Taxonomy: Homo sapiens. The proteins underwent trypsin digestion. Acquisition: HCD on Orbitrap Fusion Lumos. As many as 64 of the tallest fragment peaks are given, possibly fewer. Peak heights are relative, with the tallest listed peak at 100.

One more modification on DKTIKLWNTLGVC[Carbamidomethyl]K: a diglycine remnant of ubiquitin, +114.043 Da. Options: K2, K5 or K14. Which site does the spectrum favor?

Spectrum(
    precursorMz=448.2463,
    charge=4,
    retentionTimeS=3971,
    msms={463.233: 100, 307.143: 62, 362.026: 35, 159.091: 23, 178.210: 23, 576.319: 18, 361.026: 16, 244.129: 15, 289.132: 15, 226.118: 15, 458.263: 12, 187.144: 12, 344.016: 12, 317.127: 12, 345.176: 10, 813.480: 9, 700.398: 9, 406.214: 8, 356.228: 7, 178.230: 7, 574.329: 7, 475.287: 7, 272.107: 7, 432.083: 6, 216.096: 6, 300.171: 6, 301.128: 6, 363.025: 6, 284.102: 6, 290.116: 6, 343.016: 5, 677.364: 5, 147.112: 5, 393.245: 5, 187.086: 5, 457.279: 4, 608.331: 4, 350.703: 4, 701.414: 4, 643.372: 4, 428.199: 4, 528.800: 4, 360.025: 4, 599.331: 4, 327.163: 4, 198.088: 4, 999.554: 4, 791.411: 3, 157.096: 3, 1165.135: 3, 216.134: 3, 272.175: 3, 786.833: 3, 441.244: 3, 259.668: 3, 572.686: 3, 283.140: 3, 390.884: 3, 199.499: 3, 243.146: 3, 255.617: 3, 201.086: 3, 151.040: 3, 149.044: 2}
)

Ion(s) b2 at 244.129, b3 at 345.176 and b4 at 458.263: match for K5, no match for K2. Ion(s) y2 at 307.143, y4 at 463.233 and y5 at 576.319: match for K5, no match for K14. DKTIK[GG]LWNTLGVC[Carbamidomethyl]K, modified at K5.

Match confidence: 0.99
Fragment annotation: [(463.233, "y4"), (307.143, "y2"), (159.091, "Imm-W"), (576.319, "y5"), (244.129, "b2"), (289.132, "y2-H2O"), (226.118, "b2-H2O"), (458.263, "b4"), (317.127, "int GVC[Carbamidomethyl]"), (345.176, "b3"), (813.480, "b6"), (700.398, "b5"), (406.214, "y3"), (356.228, "int IK[GG]"), (216.096, "int NT"), (300.171, "int LW"), (301.128, "int WN"), (290.116, "y2-NH3"), (677.364, "y6"), (147.112, "y1"), (457.279, "int TIK[GG]"), (350.703, "b5++"), (327.163, "b3-H2O"), (198.088, "int NT-H2O"), (999.554, "b7"), (791.411, "y7"), (157.096, "int GV"), (216.134, "a2"), (272.175, "int LW-CO")]